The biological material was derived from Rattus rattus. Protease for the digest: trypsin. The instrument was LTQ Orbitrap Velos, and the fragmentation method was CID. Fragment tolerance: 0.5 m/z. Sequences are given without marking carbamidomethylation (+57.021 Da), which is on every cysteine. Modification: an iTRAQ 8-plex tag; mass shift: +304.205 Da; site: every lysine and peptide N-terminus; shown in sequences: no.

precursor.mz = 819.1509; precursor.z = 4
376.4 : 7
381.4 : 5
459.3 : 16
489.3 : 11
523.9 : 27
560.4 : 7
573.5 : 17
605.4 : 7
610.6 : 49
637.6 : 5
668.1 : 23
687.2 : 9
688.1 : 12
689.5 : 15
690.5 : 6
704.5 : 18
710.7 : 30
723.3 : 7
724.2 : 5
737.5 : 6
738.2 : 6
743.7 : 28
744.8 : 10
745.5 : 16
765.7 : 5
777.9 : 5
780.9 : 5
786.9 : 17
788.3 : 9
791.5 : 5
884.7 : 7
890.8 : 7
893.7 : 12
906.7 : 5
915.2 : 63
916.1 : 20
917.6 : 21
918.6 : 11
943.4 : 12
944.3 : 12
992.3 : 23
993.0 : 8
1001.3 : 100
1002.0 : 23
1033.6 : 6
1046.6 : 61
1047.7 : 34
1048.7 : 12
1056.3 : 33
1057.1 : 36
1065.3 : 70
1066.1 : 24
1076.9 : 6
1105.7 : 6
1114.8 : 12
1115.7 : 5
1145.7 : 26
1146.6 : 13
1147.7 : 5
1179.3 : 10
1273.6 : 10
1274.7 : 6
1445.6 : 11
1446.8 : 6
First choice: ALAEEVEVQDGPNEDGNM[Oxidation]FM[Oxidation]RPGK (confidence 0.99)
PTMs: oxidation on M18 and oxidation on M20
Elemental formula: C124[13C]14H221N37[15N]2O48S2
Calculated monoisotopic mass: 3272.5903 Da
Precursor error: -4.8 ppm
Backbone bonds with an ion: 13 of 23
Precursor neutral mass: 3272.574 Da
Order taken from the database: E5-V6, P12-E14, D15-M20, P22-K24
Matched peaks:
y15^2+ 1001.3
y16^2+ 1065.3
y13^2+ 915.2
b7 1046.6
y13^3+ 610.6
b7 iso1 1047.7
y16^3+ 710.7
y17^3+ 743.7
b7^2+ 523.9
b8 1145.7
y15^3+ 668.1
b6 917.6
b8^2+ 573.5
b6^2+ 459.3
b4 689.5
b8 iso1 1146.6
y14^2+ 943.4
y17^2+ 1114.8
b14^2+ 893.7
b11 1445.6
b2 489.3
b6 iso1 918.6
b9 1273.6
y18^2+ 1179.3
y3 605.4
b3 560.4
b14-18^2+ 884.7
b1 376.4
b11 iso1 1446.8
b4 iso1 690.5
y17-18^2+ 1105.7
b9 iso1 1274.7
y4^2+ 381.4